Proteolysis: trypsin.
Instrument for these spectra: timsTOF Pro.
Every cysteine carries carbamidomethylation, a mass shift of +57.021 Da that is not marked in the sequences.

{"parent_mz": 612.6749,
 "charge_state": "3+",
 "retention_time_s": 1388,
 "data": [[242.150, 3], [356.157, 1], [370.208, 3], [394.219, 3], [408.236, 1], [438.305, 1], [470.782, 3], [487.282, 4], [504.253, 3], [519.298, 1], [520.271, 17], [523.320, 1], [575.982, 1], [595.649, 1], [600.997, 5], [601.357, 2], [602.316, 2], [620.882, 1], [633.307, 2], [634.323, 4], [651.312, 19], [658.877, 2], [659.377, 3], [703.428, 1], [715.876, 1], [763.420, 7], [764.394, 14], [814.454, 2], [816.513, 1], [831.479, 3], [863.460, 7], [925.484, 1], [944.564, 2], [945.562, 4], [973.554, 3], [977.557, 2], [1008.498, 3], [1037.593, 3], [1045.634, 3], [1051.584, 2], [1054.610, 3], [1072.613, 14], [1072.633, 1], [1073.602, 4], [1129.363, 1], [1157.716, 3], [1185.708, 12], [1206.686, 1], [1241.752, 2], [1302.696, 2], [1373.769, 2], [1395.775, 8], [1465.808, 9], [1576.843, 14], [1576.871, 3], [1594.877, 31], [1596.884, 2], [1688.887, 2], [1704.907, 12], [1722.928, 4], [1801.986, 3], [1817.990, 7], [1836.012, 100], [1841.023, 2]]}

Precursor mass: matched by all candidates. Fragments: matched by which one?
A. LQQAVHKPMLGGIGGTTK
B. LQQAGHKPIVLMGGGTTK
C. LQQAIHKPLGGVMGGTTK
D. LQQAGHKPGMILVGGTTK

LQQAGHKPIVLMGGGTTK, choice B. The b and y ion matches total 6 for A, 18 for B, 6 for C and 9 for D.

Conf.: high, 99%
What each peak is: 520.271: y6, 651.312: y7, 764.394: y8, 863.460: y9, 1073.602: y11, 601.357: y12^2, 1395.775: y14, 1594.877: y16, 1722.928: y17, 242.150: b2, 370.208: b3, 763.420: b7, 973.554: b9, 487.282: b9^2, 1072.633: b10, 1185.708: b11, 658.877: b12^2, 1373.769: b13, 633.307: y7-H2O, 1576.871: y16-H2O, 1704.907: y17-H2O, 1054.610: b10-H2O, 945.562: a9, 1157.716: a11, 1836.012: precursor, 394.219: int(AGHK), 438.305: int(KPIV), 659.377: b12^2+i